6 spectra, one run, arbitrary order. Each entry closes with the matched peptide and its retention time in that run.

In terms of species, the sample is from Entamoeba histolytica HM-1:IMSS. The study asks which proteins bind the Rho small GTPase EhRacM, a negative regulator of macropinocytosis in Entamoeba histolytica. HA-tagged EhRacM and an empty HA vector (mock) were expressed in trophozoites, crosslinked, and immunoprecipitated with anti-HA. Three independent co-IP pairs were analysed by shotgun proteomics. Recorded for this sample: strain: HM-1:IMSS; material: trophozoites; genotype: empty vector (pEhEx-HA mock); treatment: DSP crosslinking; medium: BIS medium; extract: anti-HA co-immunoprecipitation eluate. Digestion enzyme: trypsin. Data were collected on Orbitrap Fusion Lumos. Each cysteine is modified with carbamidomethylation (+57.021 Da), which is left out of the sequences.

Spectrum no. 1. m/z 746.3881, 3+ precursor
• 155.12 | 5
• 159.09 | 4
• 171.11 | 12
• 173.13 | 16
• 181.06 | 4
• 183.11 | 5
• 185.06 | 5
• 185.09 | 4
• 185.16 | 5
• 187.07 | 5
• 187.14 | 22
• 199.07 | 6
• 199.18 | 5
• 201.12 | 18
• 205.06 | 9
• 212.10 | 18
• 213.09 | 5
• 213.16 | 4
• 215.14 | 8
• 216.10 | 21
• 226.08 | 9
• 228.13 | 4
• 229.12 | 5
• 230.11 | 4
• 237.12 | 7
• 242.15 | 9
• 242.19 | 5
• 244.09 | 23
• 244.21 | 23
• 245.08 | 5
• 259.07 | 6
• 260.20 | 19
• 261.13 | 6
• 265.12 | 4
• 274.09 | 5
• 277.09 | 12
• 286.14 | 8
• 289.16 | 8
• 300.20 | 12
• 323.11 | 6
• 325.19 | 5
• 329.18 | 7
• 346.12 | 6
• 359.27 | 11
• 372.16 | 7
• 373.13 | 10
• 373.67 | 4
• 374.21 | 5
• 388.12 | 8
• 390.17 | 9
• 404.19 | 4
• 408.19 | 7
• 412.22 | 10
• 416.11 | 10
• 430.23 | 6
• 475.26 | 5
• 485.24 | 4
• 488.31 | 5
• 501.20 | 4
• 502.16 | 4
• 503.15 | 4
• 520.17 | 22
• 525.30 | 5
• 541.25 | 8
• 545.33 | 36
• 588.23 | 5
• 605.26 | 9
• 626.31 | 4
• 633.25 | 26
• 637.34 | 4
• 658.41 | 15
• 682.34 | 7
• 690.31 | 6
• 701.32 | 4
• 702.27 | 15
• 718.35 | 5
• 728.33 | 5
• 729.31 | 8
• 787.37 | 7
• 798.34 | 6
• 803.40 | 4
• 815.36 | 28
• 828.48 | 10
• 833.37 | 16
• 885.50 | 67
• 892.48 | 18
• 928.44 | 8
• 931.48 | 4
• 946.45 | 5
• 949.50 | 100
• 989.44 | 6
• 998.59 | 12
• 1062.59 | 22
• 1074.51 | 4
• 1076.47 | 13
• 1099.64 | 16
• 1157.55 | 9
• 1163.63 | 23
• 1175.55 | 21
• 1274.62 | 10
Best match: NEEM[+15.9949]LLSLQTIGM[+15.9949]SIGEVLK (near certain, 99%)
Ions assigned:
949.50  y9+
885.50  y9-CH4SO+
545.33  y5+
815.36  b7-H2O+
633.25  b5+
244.09  b2+
1163.63  y11+
1062.59  y10+
187.14  int TI-CO
520.17  b4+
216.10  a2+
260.20  y2+
892.48  y8+
212.10  int QT-H2O
201.12  int LS
1099.64  y11-CH4SO+
833.37  b7+
173.13  int LS-CO
658.41  y6+
171.11  int IG
998.59  y10-CH4SO+
277.09  int EM[+15.9949]
359.27  y3+
373.13  b3+
828.48  y8-CH4SO+
242.15  int LQ
605.26  a5+
205.06  int GM[+15.9949]
1157.55  b10-H2O+
226.08  b2-H2O+
390.17  int EM[+15.9949]L
729.31  b6-NH3+
928.44  b8-H2O+
286.14  int GEV
215.14  int TI
372.16  int EM[+15.9949]L-H2O
682.34  b6-CH4SO+
329.18  int SLQ
430.23  int SLQT
259.07  int EM[+15.9949]-H2O
261.13  int M[+15.9949]L
183.11  int LS-H2O
488.31  y4+
187.07  int GE
374.21  int M[+15.9949]LL
475.26  y9++
946.45  b8+
229.12  int EV
242.19  y2-H2O+
728.33  b6-H2O+
185.16  int VL-CO
502.16  b4-H2O+
637.34  y12-H2O++
213.16  int VL
230.11  int QT
931.48  y9-H2O+
1074.51  b9+
503.15  b4-NH3+
Retention time: 89.5 min

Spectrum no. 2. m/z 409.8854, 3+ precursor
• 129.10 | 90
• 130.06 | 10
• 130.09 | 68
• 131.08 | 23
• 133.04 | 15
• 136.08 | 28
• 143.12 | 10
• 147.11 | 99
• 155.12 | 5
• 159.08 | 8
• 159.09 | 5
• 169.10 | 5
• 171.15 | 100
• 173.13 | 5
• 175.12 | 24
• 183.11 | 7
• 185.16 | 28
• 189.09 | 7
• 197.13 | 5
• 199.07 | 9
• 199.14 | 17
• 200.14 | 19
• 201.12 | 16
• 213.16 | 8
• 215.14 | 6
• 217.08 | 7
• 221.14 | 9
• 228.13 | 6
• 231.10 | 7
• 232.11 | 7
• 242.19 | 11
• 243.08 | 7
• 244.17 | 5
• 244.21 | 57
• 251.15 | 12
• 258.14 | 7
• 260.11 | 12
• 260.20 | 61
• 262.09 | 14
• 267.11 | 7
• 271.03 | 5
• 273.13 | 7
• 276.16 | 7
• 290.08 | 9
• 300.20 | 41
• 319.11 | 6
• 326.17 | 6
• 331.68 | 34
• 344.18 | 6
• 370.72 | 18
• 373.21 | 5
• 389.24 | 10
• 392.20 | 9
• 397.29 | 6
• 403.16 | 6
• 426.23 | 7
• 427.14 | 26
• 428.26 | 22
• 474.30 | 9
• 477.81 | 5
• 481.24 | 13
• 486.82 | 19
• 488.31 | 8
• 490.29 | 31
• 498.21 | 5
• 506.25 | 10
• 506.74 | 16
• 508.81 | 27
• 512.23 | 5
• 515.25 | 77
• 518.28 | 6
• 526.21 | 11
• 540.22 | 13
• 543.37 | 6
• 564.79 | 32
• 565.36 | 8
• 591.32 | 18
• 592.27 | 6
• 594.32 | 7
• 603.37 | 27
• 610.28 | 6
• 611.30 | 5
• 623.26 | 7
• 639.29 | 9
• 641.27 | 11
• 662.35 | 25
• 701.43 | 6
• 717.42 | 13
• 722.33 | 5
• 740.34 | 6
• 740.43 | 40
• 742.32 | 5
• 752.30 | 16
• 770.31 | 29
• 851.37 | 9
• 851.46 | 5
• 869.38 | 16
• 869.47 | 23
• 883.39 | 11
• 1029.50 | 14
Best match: VVCEHLTELK (near certain, 99%)
Ions assigned:
171.15  a2+
147.11  y1+
129.10  y1-H2O+
515.25  y8++
130.09  y1-NH3+
260.20  y2+
740.43  y6+
564.79  y9++
490.29  y4+
603.37  y5+
427.14  int CEH
869.47  y7+
370.72  y6++
199.14  b2+
506.74  y8-NH3++
133.04  Imm-C(cam)
1029.50  y8+
481.24  int EHLT
540.22  int CEHL
526.21  int VCEH
242.19  y2-H2O+
389.24  y3+
506.25  y8-H2O++
426.23  y7-H2O++
326.17  int LTE-H2O
344.18  int LTE
851.46  y7-H2O+
Retention time: 39.9 min

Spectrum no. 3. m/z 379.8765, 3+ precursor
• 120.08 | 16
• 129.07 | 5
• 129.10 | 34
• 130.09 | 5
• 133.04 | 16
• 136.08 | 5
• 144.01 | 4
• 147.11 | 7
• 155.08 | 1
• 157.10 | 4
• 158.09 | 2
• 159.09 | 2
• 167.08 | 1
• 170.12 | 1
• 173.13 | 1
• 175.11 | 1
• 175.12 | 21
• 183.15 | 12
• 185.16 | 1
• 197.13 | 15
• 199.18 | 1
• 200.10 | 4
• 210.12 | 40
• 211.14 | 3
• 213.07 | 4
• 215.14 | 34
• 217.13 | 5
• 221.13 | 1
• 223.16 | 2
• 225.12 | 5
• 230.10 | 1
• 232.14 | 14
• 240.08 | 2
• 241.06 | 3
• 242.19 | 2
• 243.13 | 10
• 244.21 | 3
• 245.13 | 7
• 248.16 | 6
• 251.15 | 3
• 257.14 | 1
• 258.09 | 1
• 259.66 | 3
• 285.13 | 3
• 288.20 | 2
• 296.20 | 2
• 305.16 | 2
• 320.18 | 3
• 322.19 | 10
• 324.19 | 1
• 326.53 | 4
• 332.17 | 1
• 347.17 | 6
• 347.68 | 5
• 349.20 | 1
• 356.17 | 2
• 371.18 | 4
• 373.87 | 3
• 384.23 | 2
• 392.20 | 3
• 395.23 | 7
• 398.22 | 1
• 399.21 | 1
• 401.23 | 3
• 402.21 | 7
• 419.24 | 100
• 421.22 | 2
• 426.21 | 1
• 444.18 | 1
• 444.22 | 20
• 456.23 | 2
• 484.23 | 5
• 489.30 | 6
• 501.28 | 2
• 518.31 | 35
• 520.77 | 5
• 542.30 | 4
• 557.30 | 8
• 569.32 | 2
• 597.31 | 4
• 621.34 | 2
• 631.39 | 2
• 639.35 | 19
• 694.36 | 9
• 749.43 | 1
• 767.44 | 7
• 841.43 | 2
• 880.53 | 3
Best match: CPIKPFFTK (near certain, 99%)
Ions assigned:
129.10  y1-H2O+
639.35  y5+
133.04  a1+
120.08  Imm-F
767.44  y6+
147.11  y1+
395.23  y3+
489.30  y8++
248.16  y2+
130.09  y1-NH3+
542.30  y4+
326.53  y8+++
371.18  b3+
320.18  y5++
373.87  prec-H2O+++
880.53  y7+
621.34  y5-H2O+
384.23  y6++
240.08  b2-H2O+
230.10  a2+
258.09  b2+
749.43  y6-H2O+
Retention time: 50.7 min

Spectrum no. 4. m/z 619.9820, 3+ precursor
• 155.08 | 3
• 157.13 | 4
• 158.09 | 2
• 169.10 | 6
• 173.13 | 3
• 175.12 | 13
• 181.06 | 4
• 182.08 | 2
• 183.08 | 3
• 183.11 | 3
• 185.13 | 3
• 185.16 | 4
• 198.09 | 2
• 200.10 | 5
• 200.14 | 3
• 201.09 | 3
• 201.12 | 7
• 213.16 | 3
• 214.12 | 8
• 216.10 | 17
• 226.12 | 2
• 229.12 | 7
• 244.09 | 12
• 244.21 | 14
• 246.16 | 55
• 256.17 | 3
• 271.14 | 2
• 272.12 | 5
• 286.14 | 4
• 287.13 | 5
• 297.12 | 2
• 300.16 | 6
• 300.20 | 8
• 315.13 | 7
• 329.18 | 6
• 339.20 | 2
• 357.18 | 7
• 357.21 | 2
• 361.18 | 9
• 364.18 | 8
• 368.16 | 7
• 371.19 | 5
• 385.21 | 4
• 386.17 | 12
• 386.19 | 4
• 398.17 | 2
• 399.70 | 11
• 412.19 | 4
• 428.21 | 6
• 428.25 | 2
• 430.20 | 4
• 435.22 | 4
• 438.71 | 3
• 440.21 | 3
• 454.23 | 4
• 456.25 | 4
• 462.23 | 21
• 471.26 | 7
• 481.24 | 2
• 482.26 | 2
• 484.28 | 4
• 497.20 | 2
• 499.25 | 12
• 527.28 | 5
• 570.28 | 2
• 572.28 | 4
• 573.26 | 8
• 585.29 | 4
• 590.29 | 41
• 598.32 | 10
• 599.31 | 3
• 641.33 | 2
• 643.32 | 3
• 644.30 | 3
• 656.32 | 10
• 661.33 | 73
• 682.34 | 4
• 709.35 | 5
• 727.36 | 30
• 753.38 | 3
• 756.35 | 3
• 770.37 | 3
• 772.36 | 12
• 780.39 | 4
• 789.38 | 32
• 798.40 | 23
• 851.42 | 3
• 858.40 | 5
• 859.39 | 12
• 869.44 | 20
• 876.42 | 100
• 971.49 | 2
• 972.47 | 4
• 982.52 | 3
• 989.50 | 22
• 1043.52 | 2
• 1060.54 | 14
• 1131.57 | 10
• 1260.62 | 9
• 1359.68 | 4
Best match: AAAGDIVEAAISQAQTDAR (near certain, 99%)
Ions assigned:
876.42  y8+
661.33  y6+
246.16  y2+
590.29  y5+
789.38  y7+
727.36  b8+
798.40  b9+
989.50  y9+
462.23  y4+
869.44  b10+
216.10  int SQ
1060.54  y10+
175.12  y1+
772.36  y7-NH3+
499.25  b6+
386.17  b5+
244.09  int AGD
859.39  y8-NH3+
598.32  b7+
1131.57  y11+
361.18  y3+
1260.62  y12+
214.12  b3+
573.26  y5-NH3+
315.13  int AAGD
229.12  int DI
201.12  int IS
368.16  b5-H2O+
471.26  a6+
357.18  int AGDI
329.18  int ISQ
300.16  int VEA
272.12  int EAA
371.19  int VEAA
200.10  int QA
287.13  y5-NH3++
858.40  y8-H2O+
709.35  b8-H2O+
286.14  int GDI
780.39  b9-H2O+
385.21  int GDIV
572.28  y5-H2O+
157.13  int AI-CO
972.47  y9-NH3+
185.16  int IV-CO
1359.68  y13+
430.20  y8-NH3++
386.19  y7-H2O++
851.42  b10-H2O+
183.11  int IS-H2O
644.30  y6-NH3+
213.16  int IV
183.08  int EA-H2O
185.13  int AI
438.71  y8++
173.13  int IS-CO
256.17  int AAI
643.32  y6-H2O+
982.52  b11+
201.09  int EA
271.14  b4+
1043.52  y10-NH3+
198.09  int SQ-H2O
158.09  y1-NH3+
481.24  b6-H2O+
971.49  y9-H2O+
Retention time: 74.6 min

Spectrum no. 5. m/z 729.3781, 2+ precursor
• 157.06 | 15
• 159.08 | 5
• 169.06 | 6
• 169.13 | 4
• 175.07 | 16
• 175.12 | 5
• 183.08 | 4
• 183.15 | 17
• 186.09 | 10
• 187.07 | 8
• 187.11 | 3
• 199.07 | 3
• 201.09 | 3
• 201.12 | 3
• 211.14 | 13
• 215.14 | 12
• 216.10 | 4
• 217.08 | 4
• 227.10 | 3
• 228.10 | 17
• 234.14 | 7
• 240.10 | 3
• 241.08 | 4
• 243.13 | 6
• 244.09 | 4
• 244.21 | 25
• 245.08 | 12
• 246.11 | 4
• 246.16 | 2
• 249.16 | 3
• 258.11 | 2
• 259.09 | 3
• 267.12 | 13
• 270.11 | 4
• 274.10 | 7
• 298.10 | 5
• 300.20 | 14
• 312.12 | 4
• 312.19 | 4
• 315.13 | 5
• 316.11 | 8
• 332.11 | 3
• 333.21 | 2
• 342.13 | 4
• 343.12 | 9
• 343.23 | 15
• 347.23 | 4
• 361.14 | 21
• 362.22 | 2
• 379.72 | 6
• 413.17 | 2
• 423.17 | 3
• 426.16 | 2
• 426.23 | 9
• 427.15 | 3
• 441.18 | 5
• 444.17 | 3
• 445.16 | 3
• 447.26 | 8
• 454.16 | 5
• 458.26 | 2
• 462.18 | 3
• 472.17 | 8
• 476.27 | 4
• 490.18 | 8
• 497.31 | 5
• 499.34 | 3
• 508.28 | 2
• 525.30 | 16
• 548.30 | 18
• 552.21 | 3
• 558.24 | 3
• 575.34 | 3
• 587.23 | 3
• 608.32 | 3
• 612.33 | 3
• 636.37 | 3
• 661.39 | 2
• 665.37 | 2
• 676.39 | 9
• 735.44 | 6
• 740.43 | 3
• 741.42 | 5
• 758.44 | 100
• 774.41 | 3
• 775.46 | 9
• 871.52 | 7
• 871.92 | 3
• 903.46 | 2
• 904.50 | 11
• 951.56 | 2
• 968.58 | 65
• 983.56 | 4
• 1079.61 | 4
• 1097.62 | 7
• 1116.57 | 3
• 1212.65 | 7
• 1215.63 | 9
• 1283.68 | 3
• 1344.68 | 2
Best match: SSADEPIPITNVSK (near certain, 99%)
Ions assigned:
758.44  y7+
968.58  y9+
361.14  b4+
548.30  y5+
183.15  int PI-CO
228.10  b3-H2O+
175.07  b2+
525.30  int PITNV
157.06  b2-H2O+
211.14  int PI
215.14  int IT
245.08  int DE
343.12  b4-H2O+
426.23  int PITN
472.17  b5-H2O+
490.18  b5+
187.07  int AD
316.11  int ADE
447.26  y4+
234.14  y2+
1212.65  y11+
274.10  int SAD
871.52  y8+
1097.62  y10+
379.72  y7++
159.08  int SA
741.42  y7-NH3+
298.10  int ADE-H2O
1079.61  y10-H2O+
342.13  int DEP
216.10  int TN
217.08  int DE-CO
312.19  int PIT
246.11  b3+
740.43  y7-H2O+
612.33  int PITNVS
462.18  a5+
187.11  int VS
636.37  int PIPITN
587.23  b6+
227.10  int EP
1283.68  y12+
661.39  y6+
413.17  int ADEP
333.21  y3+
951.56  y9-NH3+
Looks chimeric with: ANEEAESFKENYGM[+15.9949]NIPVK (3+, m/z 729.34): b2+ 186.09, b3+ 315.13, y3+ 343.23, b4+ 444.17, y7+ 774.41
Retention time: 50.9 min

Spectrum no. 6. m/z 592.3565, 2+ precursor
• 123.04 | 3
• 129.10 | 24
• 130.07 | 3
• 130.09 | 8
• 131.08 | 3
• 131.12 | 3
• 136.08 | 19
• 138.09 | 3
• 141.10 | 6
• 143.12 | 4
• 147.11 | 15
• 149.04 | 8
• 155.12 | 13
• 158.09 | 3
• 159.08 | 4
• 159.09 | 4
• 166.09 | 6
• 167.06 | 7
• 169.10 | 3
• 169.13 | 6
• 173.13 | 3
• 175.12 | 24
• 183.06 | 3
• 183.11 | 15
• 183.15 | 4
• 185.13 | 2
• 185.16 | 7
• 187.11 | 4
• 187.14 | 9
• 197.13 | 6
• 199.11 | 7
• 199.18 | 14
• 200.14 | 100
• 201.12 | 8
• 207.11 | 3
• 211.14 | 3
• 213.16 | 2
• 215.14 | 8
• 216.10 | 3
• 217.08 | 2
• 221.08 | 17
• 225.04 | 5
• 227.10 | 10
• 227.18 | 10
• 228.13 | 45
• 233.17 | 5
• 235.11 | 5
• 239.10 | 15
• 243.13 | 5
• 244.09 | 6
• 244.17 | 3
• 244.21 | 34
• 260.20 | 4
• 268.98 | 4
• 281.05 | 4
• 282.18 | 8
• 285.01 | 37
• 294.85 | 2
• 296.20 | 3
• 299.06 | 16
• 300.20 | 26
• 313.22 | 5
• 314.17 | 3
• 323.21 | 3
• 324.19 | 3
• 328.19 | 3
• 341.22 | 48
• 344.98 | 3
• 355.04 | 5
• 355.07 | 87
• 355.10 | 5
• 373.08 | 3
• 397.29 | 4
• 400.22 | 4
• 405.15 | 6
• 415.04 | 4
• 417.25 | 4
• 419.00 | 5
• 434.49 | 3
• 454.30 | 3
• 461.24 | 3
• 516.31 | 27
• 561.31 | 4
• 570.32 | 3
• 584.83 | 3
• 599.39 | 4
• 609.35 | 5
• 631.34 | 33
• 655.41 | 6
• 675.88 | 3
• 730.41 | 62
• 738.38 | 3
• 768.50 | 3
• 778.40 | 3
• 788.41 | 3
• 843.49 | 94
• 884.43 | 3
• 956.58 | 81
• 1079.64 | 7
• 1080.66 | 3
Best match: NLLLVDVLER (near certain, 99%)
Ions assigned:
200.14  a2+
843.49  y7+
956.58  y8+
730.41  y6+
341.22  b3+
228.13  b2+
631.34  y5+
516.31  y4+
175.12  y1+
199.18  int LL-CO
227.18  int LL
215.14  int LE-CO
185.16  int LV-CO
243.13  int LE
313.22  a3+
400.22  y3-NH3+
417.25  y3+
324.19  b3-NH3+
454.30  b4+
323.21  b3-H2O+
158.09  y1-NH3+
314.17  int VDV
328.19  int LVD
213.16  int LV
Retention time: 82.0 min